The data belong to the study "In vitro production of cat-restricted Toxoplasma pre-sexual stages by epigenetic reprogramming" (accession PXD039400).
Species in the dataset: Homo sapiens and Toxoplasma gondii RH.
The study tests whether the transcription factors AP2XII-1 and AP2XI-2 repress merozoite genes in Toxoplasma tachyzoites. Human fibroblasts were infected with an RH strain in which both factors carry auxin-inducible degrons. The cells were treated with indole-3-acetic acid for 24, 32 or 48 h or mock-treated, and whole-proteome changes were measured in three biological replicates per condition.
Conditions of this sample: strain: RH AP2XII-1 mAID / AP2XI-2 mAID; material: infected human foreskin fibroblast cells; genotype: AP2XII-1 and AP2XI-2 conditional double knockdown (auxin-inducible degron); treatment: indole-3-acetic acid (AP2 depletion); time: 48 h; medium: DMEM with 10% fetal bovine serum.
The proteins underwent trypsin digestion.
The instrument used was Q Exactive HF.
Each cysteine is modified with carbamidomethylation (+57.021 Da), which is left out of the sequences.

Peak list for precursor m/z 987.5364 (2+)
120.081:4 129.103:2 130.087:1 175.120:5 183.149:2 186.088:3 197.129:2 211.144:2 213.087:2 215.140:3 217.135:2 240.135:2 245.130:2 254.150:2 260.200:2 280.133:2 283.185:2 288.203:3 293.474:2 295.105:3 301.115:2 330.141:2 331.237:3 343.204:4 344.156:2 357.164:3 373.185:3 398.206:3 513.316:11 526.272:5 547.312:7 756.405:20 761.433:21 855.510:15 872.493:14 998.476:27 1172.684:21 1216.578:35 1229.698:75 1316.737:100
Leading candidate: NAGSQSLSGGLLQTLTDALK (probable)
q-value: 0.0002; Protein: Putative vacuolar protein sorting 16 (BN1205_011820, V4Z7C1); Position in protein: 898-917; Organism: Toxoplasma gondii
Labelled peaks: 129.103 = y1-H2O+ | 130.087 = y1-NH3+ | 186.088 = b2+ | 197.129 = int. TL-H2O | 215.140 = int. TL | 260.200 = y2+ | 330.141 = b4+ | 331.237 = y3+ | 344.156 = int. AGSQ | 547.312 = y5+ | 761.433 = y7+ | 1172.684 = y11+ | 1229.698 = y12+ | 1316.737 = y13+